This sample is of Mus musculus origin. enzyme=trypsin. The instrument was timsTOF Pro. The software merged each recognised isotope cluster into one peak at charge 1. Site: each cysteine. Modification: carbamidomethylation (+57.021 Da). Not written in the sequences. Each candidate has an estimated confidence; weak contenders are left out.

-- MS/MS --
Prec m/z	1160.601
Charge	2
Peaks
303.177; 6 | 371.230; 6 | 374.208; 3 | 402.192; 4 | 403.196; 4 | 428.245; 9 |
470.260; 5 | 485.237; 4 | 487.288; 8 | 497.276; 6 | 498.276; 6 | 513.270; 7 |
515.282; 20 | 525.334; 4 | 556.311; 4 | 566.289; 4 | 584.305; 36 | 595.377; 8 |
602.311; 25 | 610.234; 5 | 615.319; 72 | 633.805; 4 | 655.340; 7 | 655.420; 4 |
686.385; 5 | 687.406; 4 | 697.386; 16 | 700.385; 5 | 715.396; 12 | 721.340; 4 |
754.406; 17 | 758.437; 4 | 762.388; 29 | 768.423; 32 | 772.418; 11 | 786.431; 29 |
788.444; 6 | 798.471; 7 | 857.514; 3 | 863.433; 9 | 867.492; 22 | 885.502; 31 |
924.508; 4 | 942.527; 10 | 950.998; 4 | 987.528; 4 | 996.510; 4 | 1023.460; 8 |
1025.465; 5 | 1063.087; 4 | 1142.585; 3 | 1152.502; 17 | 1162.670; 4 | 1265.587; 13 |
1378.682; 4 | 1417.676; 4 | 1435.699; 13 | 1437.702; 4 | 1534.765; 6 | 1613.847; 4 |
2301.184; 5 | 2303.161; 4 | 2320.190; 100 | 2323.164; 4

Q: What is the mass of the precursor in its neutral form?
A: Using (m/z − 1.00728) × 2, the mass is 2319.187 Da.

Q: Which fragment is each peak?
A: y3 +GAR 303.177; y6 +PNT 615.319; y7 +F 762.388; y8 +T 863.433; y9 +C 1023.460; y10 +E 1152.502; y11 +L 1265.587; y12 +L 1378.682; y13 +G 1435.699; y14 +V 1534.765; b5 402.192; b6 +L 515.282; b7 +S 602.311; b8 +I 715.396; b9 +A 786.431; b10 +V 885.502; b11 +G 942.527; y13-H2O 1417.676; y18-H2O++ 950.998; b6-H2O 497.276; b7-H2O 584.305; b8-H2O 697.386; b9-H2O 768.423; b10-H2O 867.492; b11-H2O 924.508; a6 487.288; a8 687.406; a9 758.437; precursor 2320.190; int(VALS) 371.230

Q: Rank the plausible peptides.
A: SSGVALSIAVGLLECTFPNTGAR (prob. 0.99)

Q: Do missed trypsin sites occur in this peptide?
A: No missed cleavages.